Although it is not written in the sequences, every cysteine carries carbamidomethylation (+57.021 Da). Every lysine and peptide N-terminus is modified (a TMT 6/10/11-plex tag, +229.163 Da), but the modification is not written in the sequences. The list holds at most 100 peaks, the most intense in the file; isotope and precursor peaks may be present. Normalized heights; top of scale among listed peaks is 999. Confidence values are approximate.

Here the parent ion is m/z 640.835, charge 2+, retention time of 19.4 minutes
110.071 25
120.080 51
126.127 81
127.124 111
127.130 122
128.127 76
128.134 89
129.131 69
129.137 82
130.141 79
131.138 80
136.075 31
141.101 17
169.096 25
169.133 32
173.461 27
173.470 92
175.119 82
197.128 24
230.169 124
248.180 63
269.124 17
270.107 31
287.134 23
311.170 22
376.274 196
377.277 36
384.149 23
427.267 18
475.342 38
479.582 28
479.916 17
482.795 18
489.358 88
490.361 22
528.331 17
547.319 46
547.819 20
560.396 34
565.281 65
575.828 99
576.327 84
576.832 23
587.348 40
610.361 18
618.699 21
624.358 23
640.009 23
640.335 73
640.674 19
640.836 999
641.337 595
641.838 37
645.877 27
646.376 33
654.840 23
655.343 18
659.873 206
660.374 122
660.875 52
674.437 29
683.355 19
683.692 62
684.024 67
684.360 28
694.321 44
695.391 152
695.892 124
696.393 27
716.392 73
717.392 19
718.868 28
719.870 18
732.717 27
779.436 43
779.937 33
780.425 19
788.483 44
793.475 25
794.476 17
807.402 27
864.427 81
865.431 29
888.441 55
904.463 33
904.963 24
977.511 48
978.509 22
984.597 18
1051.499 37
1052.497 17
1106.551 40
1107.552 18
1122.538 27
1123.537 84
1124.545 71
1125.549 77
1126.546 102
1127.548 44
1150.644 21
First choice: YGDELGLER
Confidence: firm
Modifications: only the fixed ones; Chemical formula: C53[13C]4H90N13[15N]O19; Explained intensity: 50%; Bonds covered: 7 of 8; Protein's organism: Chaetomium thermophilum; Observed mass: 1279.655 Da
Annotation: 640.836 [prec 2+]; 641.337 [prec 2+ M+1]; 230.169 [cleaved tag]; 127.130 [tag reporter]; 127.124 [tag reporter]; 128.134 [tag reporter]; 175.119 [y(1)]; 129.137 [tag reporter]; 864.427 [b(6)]; 126.127 [tag reporter]; 131.138 [tag reporter]; 130.141 [tag reporter]; 128.127 [tag reporter]; 716.392 [y(6)]; 129.131 [tag reporter]; 565.281 [b(3)]; 888.441 [y(8)]; 977.511 [b(7)]; 694.321 [b(4)]; 587.348 [y(5)]; 1106.551 [b(8)]; 641.838 [prec 2+ M+2]; 136.075 [imm. Y]; 865.431 [b(6) M+1]; 807.402 [b(5)]; 287.134 [y(2)-NH3]; 978.509 [b(7) M+1]; 717.392 [y(6) M+1]; 1107.552 [b(8) M+1]

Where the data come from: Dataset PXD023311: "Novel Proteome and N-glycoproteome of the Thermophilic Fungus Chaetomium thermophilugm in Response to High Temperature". The sample under study is from Thermochaetoides thermophila. Sample details: strain: CGMCC 3.17990; material: mycelium; medium: CCM medium; time: 3 days growth; temperature: 30, 50 and 55 °C mixed in one TMT set; fraction: 2. Proteins were proteolysed with trypsin. Spectra were recorded on Q Exactive Plus using HCD fragmentation.